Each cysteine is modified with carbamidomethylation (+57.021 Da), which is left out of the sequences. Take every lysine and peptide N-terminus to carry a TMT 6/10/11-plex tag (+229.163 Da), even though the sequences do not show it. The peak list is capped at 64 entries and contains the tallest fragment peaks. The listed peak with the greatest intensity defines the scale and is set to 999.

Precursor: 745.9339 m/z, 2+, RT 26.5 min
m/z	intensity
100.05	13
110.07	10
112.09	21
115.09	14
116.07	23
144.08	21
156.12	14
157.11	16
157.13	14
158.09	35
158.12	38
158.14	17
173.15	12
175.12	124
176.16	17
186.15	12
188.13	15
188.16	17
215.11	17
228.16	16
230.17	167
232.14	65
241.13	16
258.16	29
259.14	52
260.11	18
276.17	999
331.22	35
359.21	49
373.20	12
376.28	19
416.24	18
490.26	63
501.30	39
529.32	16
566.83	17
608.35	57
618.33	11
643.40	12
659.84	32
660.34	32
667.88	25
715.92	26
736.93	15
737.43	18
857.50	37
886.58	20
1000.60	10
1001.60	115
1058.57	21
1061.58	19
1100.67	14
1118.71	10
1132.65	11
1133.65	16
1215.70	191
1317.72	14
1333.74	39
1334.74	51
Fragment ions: 175.12 y1 +R, 276.17 y2 +T, 490.26 y4 +VD, 1132.65 y8, 566.83 y8^2, 359.21 b1 +E, 416.24 b2 +G, 529.32 b3 +L, 886.58 b4 +K, 1001.60 b5 +D, 501.30 b5^2, 1100.67 b6 +V, 1215.70 b7 +D, 608.35 b7^2, 157.11 y1-18, 158.09 y1-17, 258.16 y2-18, 259.14 y2-17, 331.22 a1, 736.93 prec-18^2, 737.43 prec-17^2, 643.40 internal GLKD, 112.09 immonium R-17, 230.17 intact tag
First choice: EGLKDVDTR
Estimated confidence: confident, 99%
Mods: only the fixed ones
Molecular formula: C58[13C]8H113N15[15N]2O21
Cleavages seen: 8 of 8
From protein: Iron-sulfur clusters transporter ABCB7, mitochondrial (Abcb7, Q61102)
Location: 110-118
Organism: Mus musculus
Neutral mass: 1489.853 Da
Stretches of unproven order: none

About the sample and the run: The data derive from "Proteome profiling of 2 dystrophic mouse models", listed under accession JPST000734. Species of origin: Mus musculus. Sample details: strain: C57BL/6 background; material: tibialis anterior muscle; health: mixed: healthy and Duchenne muscular dystrophy models; time: 16 weeks of age; multiplexed genotypes: wild type, mdx, mdx52 (3 mice each); fraction: IEF fraction 46. The enzyme used for digestion was trypsin. The measurements used Q Exactive as the mass spectrometer and HCD for fragmentation.